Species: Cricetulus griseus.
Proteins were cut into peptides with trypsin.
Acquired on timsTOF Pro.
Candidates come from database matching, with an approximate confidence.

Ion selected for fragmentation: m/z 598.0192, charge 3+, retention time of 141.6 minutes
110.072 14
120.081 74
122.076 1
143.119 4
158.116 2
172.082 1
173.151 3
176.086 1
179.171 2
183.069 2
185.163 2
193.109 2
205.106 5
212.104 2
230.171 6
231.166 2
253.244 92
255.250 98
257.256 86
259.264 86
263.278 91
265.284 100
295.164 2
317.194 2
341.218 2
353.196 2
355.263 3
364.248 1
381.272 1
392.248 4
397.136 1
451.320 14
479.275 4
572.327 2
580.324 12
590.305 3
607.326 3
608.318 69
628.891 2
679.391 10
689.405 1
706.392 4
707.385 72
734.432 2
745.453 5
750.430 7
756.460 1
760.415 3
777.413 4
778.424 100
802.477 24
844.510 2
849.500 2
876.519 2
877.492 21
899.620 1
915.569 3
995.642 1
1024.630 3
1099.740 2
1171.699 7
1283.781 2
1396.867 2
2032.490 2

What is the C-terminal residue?
Lysine [K].

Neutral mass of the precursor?
Multiplying (m/z − 1.00728) by 3 gives a neutral mass of 1791.036 Da.

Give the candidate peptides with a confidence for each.
1. [TMTpro]-SSEVAVIGFFK[TMTpro] - 0.99

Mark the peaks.
  120.081 F immonium
  341.218 internal AVIG
  364.248 a1
  392.248 b1
  451.320 y1
  479.275 b2
  580.324 a3
  590.305 b3-18
  608.318 b3
  679.391 a4
  707.385 b4
  745.453 y3
  750.430 a5
  760.415 b5-18
  778.424 b5
  802.477 y4
  849.500 a6
  877.492 b6
  915.569 y5